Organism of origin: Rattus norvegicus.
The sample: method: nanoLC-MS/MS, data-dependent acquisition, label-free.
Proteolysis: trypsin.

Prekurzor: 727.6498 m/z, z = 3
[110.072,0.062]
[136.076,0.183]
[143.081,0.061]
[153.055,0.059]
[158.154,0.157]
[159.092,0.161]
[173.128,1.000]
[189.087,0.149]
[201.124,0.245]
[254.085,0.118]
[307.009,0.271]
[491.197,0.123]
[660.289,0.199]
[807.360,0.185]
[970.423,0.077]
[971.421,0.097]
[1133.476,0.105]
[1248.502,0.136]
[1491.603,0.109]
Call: SLSTSDVGWDYYFSHTC[+57.0215]R
Certainty: fairly high, 90%
Chemical formula: C96H133N25O32S
Calculated monoisotopic mass: 2179.9269 Da
Precursor mass error: +0.3 ppm
Backbone bonds with an ion: 7 of 17
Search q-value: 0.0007
Residues the ladder does not order: S1-L2, S3-V7, G8-W9, S14-R18
Assignments: 110.07: immonium H | 136.08: immonium Y | 159.09: immonium W | 173.13: a(2) | 189.09: internal-ST | 201.12: b(2) | 660.29: y(5) | 807.36: y(6) | 970.42: y(7) | 1133.48: y(8) | 1248.50: y(9) | 1491.60: y(11)